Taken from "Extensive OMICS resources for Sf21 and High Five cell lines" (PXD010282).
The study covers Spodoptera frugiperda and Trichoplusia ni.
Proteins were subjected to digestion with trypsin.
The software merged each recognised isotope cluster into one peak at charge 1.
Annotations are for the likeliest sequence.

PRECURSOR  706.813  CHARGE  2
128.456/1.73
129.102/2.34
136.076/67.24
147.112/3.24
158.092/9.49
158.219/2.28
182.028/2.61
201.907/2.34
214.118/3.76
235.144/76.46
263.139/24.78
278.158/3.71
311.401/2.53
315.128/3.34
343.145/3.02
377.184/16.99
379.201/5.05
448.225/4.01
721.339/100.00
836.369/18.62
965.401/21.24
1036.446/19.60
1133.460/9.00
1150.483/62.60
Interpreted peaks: y1 = 147.112; y2 = 278.158; y3 = 379.201; y6 = 721.339; y7 = 836.369; y8 = 965.401; y9 = 1036.446; y10 = 1150.483; b2 = 263.139; b3 = 377.184; b4 = 448.225; y1-H2O = 129.102; y10-NH3 = 1133.460; a2 = 235.144; int(VN) = 214.118; int(NAE) = 315.128; int(PNM) = 343.145; immonium Y = 136.076
Best match: YVNAEDPNMTMK (confident)
Modified residues: none; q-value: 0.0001; Species: Trichoplusia ni; Precursor neutral mass: 1411.611 Da; Stretches of unproven order: Y1-V2, P7-M9